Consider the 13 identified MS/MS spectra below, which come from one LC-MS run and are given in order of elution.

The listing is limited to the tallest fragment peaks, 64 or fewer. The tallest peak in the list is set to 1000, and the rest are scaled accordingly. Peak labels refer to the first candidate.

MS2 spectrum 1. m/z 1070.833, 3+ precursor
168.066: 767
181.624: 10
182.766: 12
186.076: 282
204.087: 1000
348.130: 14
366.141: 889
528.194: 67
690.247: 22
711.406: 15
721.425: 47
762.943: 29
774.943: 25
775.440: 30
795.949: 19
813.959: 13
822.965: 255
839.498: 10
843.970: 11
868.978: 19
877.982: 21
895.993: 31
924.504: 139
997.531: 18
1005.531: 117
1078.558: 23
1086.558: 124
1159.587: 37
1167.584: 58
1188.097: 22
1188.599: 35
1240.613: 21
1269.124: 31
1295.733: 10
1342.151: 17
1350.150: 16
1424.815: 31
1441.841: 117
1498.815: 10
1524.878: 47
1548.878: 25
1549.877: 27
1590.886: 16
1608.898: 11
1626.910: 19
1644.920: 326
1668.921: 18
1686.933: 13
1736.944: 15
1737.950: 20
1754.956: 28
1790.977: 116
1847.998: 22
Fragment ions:
mz,ion
711.406,b(7)
839.498,b(8) +K
1295.733,b(12)
168.066,HexNAc-2H2O
186.076,HexNAc-H2O
204.087,HexNAc
366.141,HexHexNAc
528.194,Hex2HexNAc
721.425,Y0++
822.965,Y1++
895.993,Y1+Fuc++
924.504,Y2++
997.531,Y2+Fuc++
1005.531,Y3++
1086.558,Y4++
1167.584,Y5++
1441.841,Y0
1644.920,Y1
1790.977,Y1+Fuc
1847.998,Y2
Sequences that fit:
#1 VAGQELLKN[+1768.6395]QTLK	90%

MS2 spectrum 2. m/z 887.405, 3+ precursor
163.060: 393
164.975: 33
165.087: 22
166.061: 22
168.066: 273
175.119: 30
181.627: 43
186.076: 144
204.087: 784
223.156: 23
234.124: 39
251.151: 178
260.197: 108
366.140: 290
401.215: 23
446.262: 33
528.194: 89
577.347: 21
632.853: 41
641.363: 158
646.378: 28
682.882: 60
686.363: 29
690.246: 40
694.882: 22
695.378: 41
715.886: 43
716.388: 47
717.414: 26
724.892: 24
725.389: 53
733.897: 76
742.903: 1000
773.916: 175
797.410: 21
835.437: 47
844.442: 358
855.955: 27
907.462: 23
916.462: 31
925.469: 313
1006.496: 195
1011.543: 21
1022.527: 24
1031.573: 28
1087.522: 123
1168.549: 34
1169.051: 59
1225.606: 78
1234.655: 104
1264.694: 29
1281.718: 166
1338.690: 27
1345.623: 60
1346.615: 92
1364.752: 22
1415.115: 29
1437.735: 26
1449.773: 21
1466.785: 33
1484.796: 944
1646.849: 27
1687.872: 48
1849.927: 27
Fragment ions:
mz,ion
260.197,y(2) +LK
446.262,y(4) +AD
646.378,y(6) +SI
717.414,y(7) +A
1031.573,y(10) +SLN
251.151,b(2) +LH
1022.527,b(10)
223.156,a(2)
168.066,HexNAc-2H2O
186.076,HexNAc-H2O
204.087,HexNAc
366.140,HexHexNAc
528.194,Hex2HexNAc
641.363,Y0++
742.903,Y1++
844.442,Y2++
925.469,Y3++
1006.496,Y4++
1087.522,Y5++
1281.718,Y0
1484.796,Y1
1687.872,Y2
1849.927,Y3
Sequences that fit:
#1 LHSLN[+1378.4757]ASIADLK	90%

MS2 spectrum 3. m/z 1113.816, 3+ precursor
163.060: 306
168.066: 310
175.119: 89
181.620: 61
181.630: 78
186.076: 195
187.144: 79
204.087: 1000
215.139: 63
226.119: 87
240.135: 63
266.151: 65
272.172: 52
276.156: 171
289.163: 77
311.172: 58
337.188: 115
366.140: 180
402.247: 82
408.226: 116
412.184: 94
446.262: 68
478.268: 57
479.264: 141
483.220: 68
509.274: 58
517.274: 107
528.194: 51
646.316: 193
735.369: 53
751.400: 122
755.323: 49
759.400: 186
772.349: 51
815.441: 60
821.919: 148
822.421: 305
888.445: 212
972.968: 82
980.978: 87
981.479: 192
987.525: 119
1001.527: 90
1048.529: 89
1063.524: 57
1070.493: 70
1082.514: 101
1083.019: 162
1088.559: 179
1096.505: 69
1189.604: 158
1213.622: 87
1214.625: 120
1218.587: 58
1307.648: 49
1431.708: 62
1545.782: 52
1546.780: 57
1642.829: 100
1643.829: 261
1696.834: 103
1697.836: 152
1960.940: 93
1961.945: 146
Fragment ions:
mz,ion
175.119,y(1) +R
289.163,y(2) +N
402.247,y(3) +L
517.274,y(4) +D
646.316,y(5) +E
759.400,y(6) +I
888.445,y(7) +E
1001.527,y(8) +L
1088.559,y(9) +S
1189.604,y(10) +T
1431.708,y(12) +NQ
215.139,b(2) +TL
772.349,b(7)
755.323,b(7)-NH3
187.144,a(2)
168.066,HexNAc-2H2O
186.076,HexNAc-H2O
204.087,HexNAc
366.140,HexHexNAc
528.194,Hex2HexNAc
980.978,Y0++
1082.514,Y1++
1960.940,Y0
981.479,Y0++ 13C
1083.019,Y1++ 13C
1961.945,Y0 13C
Sequences that fit:
#1 TLEGEN[+1378.4757]QTSLEIEDLNR	90%

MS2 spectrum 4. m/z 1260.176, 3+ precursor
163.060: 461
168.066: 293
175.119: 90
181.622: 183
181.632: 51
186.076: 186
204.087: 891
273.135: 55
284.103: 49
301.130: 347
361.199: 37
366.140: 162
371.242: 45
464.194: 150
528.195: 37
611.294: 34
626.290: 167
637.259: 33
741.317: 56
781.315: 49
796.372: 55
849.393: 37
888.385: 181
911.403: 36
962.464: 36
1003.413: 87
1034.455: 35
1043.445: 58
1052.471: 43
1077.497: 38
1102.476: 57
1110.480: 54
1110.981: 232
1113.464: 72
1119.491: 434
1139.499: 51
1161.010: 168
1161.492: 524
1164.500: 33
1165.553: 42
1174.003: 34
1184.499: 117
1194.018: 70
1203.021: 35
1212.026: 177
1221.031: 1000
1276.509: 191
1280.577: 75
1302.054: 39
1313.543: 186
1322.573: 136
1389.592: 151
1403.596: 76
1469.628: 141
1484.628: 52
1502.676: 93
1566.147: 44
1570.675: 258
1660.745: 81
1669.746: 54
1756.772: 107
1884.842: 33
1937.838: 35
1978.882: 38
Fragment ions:
mz,ion
175.119,y(1) +R
626.290,y(5)
741.317,y(6) +D
888.385,y(7) +F
1003.413,y(8) +D
1161.492,y(10) +GT
1276.509,y(11) +D
1389.592,y(12) +L
1502.676,y(13) +L
1660.745,y(15) +GT
1937.838,y(17) +YN
301.130,b(2) +YH
464.194,b(3) +Y
849.393,b(7)
1077.497,b(9) +LD
1756.772,y(16)-H2O
273.135,a(2)
168.066,HexNAc-2H2O
186.076,HexNAc-H2O
204.087,HexNAc
366.140,HexHexNAc
528.195,Hex2HexNAc
1119.491,Y0++
1221.031,Y1++
1322.573,Y2++
1403.596,Y3++
1484.628,Y4++
Sequences that fit:
#1 YHYN[+1540.5285]GTLLDGTDFDNSYSR	90%

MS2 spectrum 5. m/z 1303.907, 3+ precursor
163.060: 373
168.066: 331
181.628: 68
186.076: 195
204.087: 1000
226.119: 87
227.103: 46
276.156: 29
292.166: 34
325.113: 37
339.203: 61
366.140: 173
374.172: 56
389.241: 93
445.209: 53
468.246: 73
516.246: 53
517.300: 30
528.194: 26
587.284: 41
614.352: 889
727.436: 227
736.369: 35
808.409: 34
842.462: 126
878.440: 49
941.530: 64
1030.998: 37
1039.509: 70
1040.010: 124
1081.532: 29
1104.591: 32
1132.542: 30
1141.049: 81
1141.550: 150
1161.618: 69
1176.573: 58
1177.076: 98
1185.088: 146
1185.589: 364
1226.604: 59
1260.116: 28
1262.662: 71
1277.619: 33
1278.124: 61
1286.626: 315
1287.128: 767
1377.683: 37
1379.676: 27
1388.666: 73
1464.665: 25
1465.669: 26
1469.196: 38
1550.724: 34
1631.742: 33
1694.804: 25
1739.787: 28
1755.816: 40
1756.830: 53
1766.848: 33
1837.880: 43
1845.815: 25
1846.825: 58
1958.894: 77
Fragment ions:
mz,ion
276.156,y(2) +EK
389.241,y(3) +L
517.300,y(4) +Q
614.352,y(5) +P
727.436,y(6) +I
842.462,y(7) +D
941.530,y(8) +V
1104.591,y(9) +Y
1161.618,y(10) +G
1262.662,y(11) +T
1377.683,y(12) +D
1039.509,y(19)++
292.166,b(2) +YK
736.369,b(6)
878.440,b(8) +AA
1755.816,b(16)
808.409,y(15)-H2O++
1030.998,y(19)-NH3++
168.066,HexNAc-2H2O
186.076,HexNAc-H2O
204.087,HexNAc
366.140,HexHexNAc
528.194,Hex2HexNAc
1185.088,Y0++
1286.626,Y1++
1469.196,Y3++
226.119,PQ internal
227.103,PE internal
339.203,IPQ internal
374.172,PEF internal
445.209,PEFA internal
468.246,PQLE internal
516.246,PEFAA internal
587.284,PEFAAA internal
1040.010,y(19)++ 13C
1185.589,Y0++ 13C
1287.128,Y1++ 13C
1756.830,b(16) 13C
Sequences that fit:
#1 YKPEFAAAN[+1540.5285]DTGYVDIPQLEK	90%

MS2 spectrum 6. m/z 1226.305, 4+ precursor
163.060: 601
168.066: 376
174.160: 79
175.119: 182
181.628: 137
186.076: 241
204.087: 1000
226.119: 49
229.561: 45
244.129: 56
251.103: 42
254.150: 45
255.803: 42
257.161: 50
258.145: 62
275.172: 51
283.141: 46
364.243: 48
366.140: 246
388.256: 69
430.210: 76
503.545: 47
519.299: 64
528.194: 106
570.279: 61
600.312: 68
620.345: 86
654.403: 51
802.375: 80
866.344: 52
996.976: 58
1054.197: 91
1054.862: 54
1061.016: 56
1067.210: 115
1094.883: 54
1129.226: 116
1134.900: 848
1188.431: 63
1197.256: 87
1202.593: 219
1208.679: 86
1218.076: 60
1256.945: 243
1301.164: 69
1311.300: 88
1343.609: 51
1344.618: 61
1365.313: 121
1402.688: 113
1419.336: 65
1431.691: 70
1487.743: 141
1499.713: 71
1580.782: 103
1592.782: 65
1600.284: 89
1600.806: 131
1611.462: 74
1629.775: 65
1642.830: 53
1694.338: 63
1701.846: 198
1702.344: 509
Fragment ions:
mz,ion
275.172,y(2) +QK
388.256,y(3) +L
519.299,y(4) +M
620.345,y(5) +T
244.129,b(2) +DK
430.210,b(3) +W
600.312,b(5) +GL
802.375,b(7) +SD
1343.609,b(11)
996.976,b(17)++
1061.016,b(18)++ +Q
257.161,y(2)-H2O
258.145,y(2)-NH3
226.119,b(2)-H2O
168.066,HexNAc-2H2O
186.076,HexNAc-H2O
204.087,HexNAc
366.140,HexHexNAc
528.194,Hex2HexNAc
1067.210,Y0+++
1134.900,Y1+++
1202.593,Y2+++
1701.846,Y1++
1344.618,b(11) 13C
1702.344,Y1++ 13C
Sequences that fit:
#1 DKWGLSDEHFQPRPEAVQFVN[+1702.5813]VTMLQK	90%

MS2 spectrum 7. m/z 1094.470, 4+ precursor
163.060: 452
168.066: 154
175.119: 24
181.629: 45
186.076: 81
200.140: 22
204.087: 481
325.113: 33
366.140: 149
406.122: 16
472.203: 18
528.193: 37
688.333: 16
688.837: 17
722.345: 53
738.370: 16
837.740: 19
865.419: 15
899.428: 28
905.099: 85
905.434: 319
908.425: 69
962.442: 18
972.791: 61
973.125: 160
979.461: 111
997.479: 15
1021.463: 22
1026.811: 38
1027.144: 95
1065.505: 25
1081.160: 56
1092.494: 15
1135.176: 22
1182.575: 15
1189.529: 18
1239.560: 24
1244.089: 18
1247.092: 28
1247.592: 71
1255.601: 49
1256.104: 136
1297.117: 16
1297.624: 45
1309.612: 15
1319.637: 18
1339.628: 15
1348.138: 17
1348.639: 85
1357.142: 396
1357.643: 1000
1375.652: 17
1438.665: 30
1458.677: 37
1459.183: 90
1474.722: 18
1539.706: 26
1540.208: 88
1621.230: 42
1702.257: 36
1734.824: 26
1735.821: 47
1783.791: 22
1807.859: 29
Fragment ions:
mz,ion
472.203,b(4)
722.345,b(6) +LH
908.425,b(7) +W
979.461,b(8) +A
1375.652,b(12)
688.333,b(12)++
1474.722,b(13) +V
1807.859,b(16) +FAD
962.442,b(8)-NH3
1357.643,b(12)-H2O
997.479,b(18)-H2O++
200.140,a(2)
168.066,HexNAc-2H2O
186.076,HexNAc-H2O
204.087,HexNAc
366.140,HexHexNAc
528.193,Hex2HexNAc
905.099,Y1+++
972.791,Y2+++
1026.811,Y3+++
1255.601,Y0++
1357.142,Y1++
1458.677,Y2++
1539.706,Y3++
688.837,b(12)++ 13C
973.125,Y2+++ 13C
1027.144,Y3+++ 13C
1256.104,Y0++ 13C
1459.183,Y2++ 13C
1540.208,Y3++ 13C
Sequences that fit:
#1 NLDELHWAPELGVFADFGN[+1864.6342]HTK	90%

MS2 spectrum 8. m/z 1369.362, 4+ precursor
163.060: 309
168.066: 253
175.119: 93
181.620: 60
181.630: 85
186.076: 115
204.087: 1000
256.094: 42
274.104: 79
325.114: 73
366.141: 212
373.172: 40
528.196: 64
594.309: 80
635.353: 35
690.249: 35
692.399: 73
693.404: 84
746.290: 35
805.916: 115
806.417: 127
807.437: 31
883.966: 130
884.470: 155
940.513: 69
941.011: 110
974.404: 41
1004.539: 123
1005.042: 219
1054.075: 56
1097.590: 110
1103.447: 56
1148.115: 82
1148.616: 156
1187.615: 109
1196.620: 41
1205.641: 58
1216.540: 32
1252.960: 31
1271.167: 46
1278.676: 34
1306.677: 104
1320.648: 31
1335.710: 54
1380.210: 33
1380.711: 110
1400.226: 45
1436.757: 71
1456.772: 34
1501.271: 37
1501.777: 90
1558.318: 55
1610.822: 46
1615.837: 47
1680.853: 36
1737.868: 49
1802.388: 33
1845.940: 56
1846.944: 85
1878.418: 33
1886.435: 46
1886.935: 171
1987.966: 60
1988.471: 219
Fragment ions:
mz,ion
175.119,y(1) +R
635.353,y(5)
807.437,y(7) +TA
1187.615,y(11)
594.309,y(11)++
1610.822,y(16)
805.916,y(16)++
883.966,y(17)++ +R
940.513,y(18)++ +L
1004.539,y(19)++ +Q
1054.075,y(20)++ +V
1097.590,y(21)++ +S
1148.115,y(22)++ +T
1278.676,y(24)++ +FN
274.104,b(3) +GSE
373.172,b(4) +V
746.290,b(7) +EDE
974.404,b(9) +DL
1103.447,b(10) +E
1216.540,b(11) +L
1196.620,y(23)-NH3++
256.094,b(3)-H2O
168.066,HexNAc-2H2O
186.076,HexNAc-H2O
204.087,HexNAc
366.141,HexHexNAc
528.196,Hex2HexNAc
1886.435,Y0++
1987.966,Y1++
806.417,y(16)++ 13C
884.470,y(17)++ 13C
941.011,y(18)++ 13C
1005.042,y(19)++ 13C
1148.616,y(22)++ 13C
1886.935,Y0++ 13C
1988.471,Y1++ 13C
Sequences that fit:
#1 GSEVEDEDLELFN[+1702.5813]TSVQLRPPGTAPGPETAAFIER	90%

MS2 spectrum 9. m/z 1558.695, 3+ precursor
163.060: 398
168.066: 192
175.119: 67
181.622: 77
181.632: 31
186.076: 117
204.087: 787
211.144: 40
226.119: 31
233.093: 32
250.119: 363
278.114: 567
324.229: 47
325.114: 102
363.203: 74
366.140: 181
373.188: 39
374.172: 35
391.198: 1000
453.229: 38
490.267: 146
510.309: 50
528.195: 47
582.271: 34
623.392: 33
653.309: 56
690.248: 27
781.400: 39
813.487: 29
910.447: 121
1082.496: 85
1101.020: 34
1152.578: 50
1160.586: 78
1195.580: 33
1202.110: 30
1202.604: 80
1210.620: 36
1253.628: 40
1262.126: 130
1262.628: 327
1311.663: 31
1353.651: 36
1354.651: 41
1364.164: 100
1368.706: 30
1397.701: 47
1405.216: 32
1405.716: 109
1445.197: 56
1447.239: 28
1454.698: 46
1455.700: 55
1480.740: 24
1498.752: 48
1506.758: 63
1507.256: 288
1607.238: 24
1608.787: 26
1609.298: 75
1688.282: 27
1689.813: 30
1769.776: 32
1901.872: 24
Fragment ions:
mz,ion
175.119,y(1) +R
453.229,y(3) +MF
582.271,y(4) +E
653.309,y(5) +A
781.400,y(6) +K
910.447,y(7) +E
1082.496,y(9) +GD
1195.580,y(10) +I
1353.651,y(12) +GT
1454.698,y(13) +T
1160.586,y(20)++
278.114,b(2) +NY
391.198,b(3) +I
490.267,b(4) +V
813.487,b(7) +PIL
373.188,b(3)-H2O
374.172,b(3)-NH3
250.119,a(2)
363.203,a(3)
168.066,HexNAc-2H2O
186.076,HexNAc-H2O
204.087,HexNAc
366.140,HexHexNAc
528.195,Hex2HexNAc
1405.216,Y0++
1506.758,Y1++
211.144,PI internal
324.229,PIL internal
510.309,PILW internal
623.392,PILWL internal
1354.651,y(12) 13C
1455.700,y(13) 13C
Sequences that fit:
#1 NYIVPILWLN[+1864.6342]ETGTIGDEKAEMFR	90%

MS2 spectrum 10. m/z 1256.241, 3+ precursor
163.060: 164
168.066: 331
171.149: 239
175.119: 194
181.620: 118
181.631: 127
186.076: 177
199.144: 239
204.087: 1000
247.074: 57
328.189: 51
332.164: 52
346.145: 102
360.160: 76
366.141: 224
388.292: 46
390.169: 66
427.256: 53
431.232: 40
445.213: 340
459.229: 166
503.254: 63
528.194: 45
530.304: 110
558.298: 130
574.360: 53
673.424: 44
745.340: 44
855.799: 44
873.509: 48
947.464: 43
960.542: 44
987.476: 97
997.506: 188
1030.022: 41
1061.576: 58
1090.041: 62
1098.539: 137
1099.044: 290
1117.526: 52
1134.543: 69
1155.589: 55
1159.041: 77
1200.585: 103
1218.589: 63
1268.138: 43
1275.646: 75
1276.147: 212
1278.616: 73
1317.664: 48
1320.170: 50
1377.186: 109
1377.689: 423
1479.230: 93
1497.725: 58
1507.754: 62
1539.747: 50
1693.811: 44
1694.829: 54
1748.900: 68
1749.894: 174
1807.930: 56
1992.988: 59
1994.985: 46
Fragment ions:
mz,ion
388.292,y(3) +LKK
574.360,y(5) +AD
673.424,y(6) +V
873.509,y(8) +AE
960.542,y(9) +S
1061.576,y(10) +T
1992.988,y(17)
199.144,b(2) +VV
445.213,b(4) +MD
558.298,b(5) +I
947.464,b(8) +PYE
171.149,a(2)
530.304,a(5)
168.066,HexNAc-2H2O
186.076,HexNAc-H2O
204.087,HexNAc
366.141,HexHexNAc
528.194,Hex2HexNAc
1275.646,Y0++
1377.186,Y1++
247.074,MD internal
346.145,VMD internal
360.160,MDI internal
390.169,PYE internal
459.229,VMDI internal
503.254,IPYE internal
1276.147,Y0++ 13C
Sequences that fit:
#1 VVMDIPYELWN[+1216.4229]ETSAEVADLKK	90%

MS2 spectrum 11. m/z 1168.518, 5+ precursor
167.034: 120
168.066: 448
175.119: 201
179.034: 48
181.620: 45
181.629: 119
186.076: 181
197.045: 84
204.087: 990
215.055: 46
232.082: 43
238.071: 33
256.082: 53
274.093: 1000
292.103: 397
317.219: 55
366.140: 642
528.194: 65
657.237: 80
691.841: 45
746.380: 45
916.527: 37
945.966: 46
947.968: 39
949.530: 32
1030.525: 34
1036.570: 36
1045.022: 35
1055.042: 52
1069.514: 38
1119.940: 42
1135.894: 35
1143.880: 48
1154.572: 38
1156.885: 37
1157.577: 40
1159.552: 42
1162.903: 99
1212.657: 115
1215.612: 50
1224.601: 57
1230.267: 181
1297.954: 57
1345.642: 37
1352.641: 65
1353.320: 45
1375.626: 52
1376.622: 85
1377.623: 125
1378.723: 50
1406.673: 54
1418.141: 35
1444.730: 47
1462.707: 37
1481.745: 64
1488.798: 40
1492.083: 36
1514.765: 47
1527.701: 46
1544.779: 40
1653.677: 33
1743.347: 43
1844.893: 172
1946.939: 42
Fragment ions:
mz,ion
746.380,y(6)
1030.525,y(9) +GNI
1215.612,y(11) +NA
1514.765,y(14) +AEV
945.966,y(17)++ +FTQ
1352.641,y(25)++
1544.779,y(29)++
1069.514,b(10)
691.841,b(13)++ +EAL
1481.745,b(14) +V
168.066,HexNAc-2H2O
186.076,HexNAc-H2O
204.087,HexNAc
366.140,HexHexNAc
528.194,Hex2HexNAc
1230.267,Y1+++
1297.954,Y2+++
1743.347,Y0++
1844.893,Y1++
Sequences that fit:
#1 LFHAQQGSAEEALVNFTQAEVNAGNILYEHGK plus an N-glycan near 2353 Da; its composition is open	90%

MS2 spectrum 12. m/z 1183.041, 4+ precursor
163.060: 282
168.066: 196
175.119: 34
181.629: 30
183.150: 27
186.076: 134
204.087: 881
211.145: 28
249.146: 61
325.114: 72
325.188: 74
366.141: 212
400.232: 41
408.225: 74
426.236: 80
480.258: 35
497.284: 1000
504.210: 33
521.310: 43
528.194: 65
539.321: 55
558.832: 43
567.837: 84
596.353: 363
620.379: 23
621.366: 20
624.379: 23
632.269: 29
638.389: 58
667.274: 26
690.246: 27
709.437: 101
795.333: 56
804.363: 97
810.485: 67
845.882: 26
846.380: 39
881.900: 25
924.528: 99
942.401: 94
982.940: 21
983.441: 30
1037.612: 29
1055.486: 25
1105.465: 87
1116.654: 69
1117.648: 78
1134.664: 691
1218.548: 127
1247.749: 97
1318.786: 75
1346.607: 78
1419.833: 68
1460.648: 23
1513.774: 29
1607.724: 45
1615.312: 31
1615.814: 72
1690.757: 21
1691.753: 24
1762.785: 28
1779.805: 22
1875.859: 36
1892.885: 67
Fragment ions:
mz,ion
175.119,y(1) +R
400.232,y(3) +PQ
497.284,y(4) +P
249.146,y(4)++
596.353,y(5) +V
709.437,y(6) +I
810.485,y(7) +T
924.528,y(8) +N
1037.612,y(9) +L
1134.664,y(10) +P
567.837,y(10)++
1247.749,y(11) +L
624.379,y(11)++
1318.786,y(12) +A
1419.833,y(13) +T
504.210,b(4)
667.274,b(5) +Y
795.333,b(6) +Q
942.401,b(7) +F
1105.465,b(8) +Y
1218.548,b(9) +I
1346.607,b(10) +Q
1460.648,b(11) +N
1607.724,b(12) +F
1779.805,b(14) +TA
1892.885,b(15) +L
480.258,y(4)-NH3
1116.654,y(10)-H2O
1117.648,y(10)-NH3
558.832,y(10)-H2O++
1690.757,b(13)-H2O
1691.753,b(13)-NH3
1762.785,b(14)-NH3
1875.859,b(15)-NH3
168.066,HexNAc-2H2O
186.076,HexNAc-H2O
204.087,HexNAc
366.141,HexHexNAc
528.194,Hex2HexNAc
1513.774,Y0++
1615.312,Y1++
183.150,LP-CO internal
211.145,LP internal
325.188,PLN internal
426.236,PLNT internal
539.321,PLNTI internal
632.269,PQDYQ internal
638.389,PLNTIV internal
1615.814,Y1++ 13C
Sequences that fit:
#1 YPQDYQFYIQN[+1702.5813]FTALPLNTIVPPQR	90%

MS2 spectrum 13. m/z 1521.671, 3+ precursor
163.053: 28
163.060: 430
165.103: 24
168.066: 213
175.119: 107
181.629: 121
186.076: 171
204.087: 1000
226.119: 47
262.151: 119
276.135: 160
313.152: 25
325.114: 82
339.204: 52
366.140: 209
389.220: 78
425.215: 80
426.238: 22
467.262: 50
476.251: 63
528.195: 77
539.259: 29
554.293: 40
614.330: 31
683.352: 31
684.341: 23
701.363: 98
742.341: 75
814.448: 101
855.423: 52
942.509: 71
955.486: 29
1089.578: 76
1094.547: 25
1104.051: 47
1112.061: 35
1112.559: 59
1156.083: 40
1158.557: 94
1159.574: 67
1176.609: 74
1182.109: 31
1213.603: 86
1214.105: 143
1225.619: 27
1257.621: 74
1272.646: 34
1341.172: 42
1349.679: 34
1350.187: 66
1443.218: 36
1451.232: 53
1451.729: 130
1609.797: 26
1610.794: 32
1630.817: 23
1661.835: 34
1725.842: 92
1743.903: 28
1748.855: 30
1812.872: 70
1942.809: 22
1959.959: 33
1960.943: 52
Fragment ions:
mz,ion
175.119,y(1) +R
262.151,y(2) +S
425.215,y(3) +Y
539.259,y(4) +N
1609.797,y(14)
1112.061,y(19)++
276.135,b(2) +FQ
389.220,b(3) +I
476.251,b(4) +S
701.363,b(6) +PQ
814.448,b(7) +L
942.509,b(8) +Q
1089.578,b(9) +F
1176.609,b(10) +S
1630.817,b(14)
1743.903,b(15) +L
683.352,b(6)-H2O
684.341,b(6)-NH3
1159.574,b(10)-NH3
168.066,HexNAc-2H2O
186.076,HexNAc-H2O
204.087,HexNAc
366.140,HexHexNAc
528.195,Hex2HexNAc
1349.679,Y0++
1451.232,Y1++
226.119,PQ internal
313.152,SPQ internal
339.204,PQL internal
426.238,QISP internal
467.262,PQLQ internal
614.330,PQLQF internal
1112.559,y(19)++ 13C
1350.187,Y0++ 13C
1451.729,Y1++ 13C
1610.794,y(14) 13C
Sequences that fit:
#1 FQISPQLQFSPEEVLGM[+15.9949]VLN[+1864.6342]YSR	90%

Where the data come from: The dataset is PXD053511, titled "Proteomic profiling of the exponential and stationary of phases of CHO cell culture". Sample source (organism): Cricetulus griseus. Cells treated briefly with cycloheximide, pelleted, RIPA lysis with sonication, semi-automated SP3 tryptic digestion; nano-LC C18 (50 cm PepMap) 140 min gradient, Orbitrap Eclipse positive-mode DDA with HCD, Orbitrap MS2. The sample: strain: CHO-K1GS (non-antibody producing); material: cell pellet; medium: CD FortiCHO with 4 mM L-glutamine; treatment: cycloheximide before harvest; dose: 100 µg/ml for 5 min; time: 96 h (exponential phase). Enzyme used for proteolysis: trypsin. Measured on Orbitrap Eclipse (HCD).